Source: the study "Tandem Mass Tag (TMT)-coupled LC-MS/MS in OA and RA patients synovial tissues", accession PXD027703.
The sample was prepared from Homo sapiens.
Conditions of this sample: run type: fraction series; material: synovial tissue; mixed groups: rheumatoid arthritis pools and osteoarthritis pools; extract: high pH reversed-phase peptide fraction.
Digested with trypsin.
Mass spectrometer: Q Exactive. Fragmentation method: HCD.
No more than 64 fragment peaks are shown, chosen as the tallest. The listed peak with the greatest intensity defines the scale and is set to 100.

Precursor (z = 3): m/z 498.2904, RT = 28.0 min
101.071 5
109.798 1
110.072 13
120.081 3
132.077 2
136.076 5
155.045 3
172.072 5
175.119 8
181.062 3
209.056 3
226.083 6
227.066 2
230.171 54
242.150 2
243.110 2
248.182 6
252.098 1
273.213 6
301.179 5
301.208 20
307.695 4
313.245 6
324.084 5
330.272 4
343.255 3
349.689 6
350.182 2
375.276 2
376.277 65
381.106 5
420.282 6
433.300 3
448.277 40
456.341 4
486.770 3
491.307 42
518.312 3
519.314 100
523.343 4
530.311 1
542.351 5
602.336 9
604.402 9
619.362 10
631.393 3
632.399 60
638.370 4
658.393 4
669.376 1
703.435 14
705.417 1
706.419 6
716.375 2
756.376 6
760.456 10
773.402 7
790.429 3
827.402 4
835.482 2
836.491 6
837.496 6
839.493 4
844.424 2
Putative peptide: [TMT6plex]-AFALAGNQDK[TMT6plex] (high)
Modified residues: a TMT 6/10/11-plex tag on the N-terminus and a TMT 6/10/11-plex tag on K10; Molecular formula: C61[13C]8H111N15[15N]2O19; Theoretical neutral mass: 1491.8451 Da; Precursor mass error: +2.8 ppm; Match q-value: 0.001; Measured neutral mass: 1491.849 Da; Residues the ladder does not order: none
What each peak is: imm Q at 101.071, imm F at 120.081, int GN at 172.072, whole tag at 230.171, int LAG at 242.150, int NQ at 243.110, a1 at 273.213, y3-18^2 at 301.179, b1 at 301.208, y1 at 376.277, a2 at 420.282, b2 at 448.277, y2 at 491.307, b3 at 519.314, y3-17 at 602.336, a4 at 604.402, y3 at 619.362, b4 at 632.399, b5 at 703.435, y4-17 at 716.375, b6 at 760.456, y5-17 at 773.402, y5 at 790.429